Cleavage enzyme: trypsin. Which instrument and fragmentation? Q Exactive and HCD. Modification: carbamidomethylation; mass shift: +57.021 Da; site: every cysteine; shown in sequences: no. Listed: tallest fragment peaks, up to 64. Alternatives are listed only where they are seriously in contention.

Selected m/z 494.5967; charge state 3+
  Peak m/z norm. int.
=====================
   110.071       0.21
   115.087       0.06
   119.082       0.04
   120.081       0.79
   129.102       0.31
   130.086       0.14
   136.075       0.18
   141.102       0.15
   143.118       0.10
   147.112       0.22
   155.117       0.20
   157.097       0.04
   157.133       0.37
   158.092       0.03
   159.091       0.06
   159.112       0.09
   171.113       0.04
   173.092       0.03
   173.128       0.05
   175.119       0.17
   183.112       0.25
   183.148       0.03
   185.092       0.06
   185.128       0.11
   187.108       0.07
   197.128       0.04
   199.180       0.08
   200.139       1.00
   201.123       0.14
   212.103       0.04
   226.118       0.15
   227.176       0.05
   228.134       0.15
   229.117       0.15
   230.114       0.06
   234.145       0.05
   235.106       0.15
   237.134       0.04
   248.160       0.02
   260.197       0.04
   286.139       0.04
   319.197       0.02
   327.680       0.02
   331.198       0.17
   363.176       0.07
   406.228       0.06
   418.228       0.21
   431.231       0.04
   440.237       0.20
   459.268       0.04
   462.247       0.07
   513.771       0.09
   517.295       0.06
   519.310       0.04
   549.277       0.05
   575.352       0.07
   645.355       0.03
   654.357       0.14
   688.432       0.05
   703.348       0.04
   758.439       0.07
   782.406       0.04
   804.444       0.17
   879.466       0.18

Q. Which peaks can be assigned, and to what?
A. 147.11 [y1] | 234.15 [y2] | 331.20 [y3] | 418.23 [y4] | 517.30 [y5] | 654.36 [y6] | 327.68 [y6^2+] | 782.41 [y7] | 879.47 [y8] | 440.24 [y8^2+] | 513.77 [y9^2+] | 228.13 [b2] | 129.10 [y1-H2O] | 130.09 [y1-NH3] | 157.10 [y3-H2O^2+] | 431.23 [y8-H2O^2+] | 200.14 [a2] | 159.11 [int. VS-CO] | 185.09 [int. SP] | 187.11 [int. VS] | 199.18 [int. IL-CO] | 201.12 [int. LD-CO] | 226.12 [int. PQ] | 227.18 [int. IL] | 229.12 [int. LD] | 237.13 [int. HV] | 363.18 [int. PQH] | 462.25 [int. PQHV] | 549.28 [int. PQHVS] | 110.07 [imm(H)] | 120.08 [imm(F)]

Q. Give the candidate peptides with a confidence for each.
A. {"NILDFPQHVSPSK": "99%"}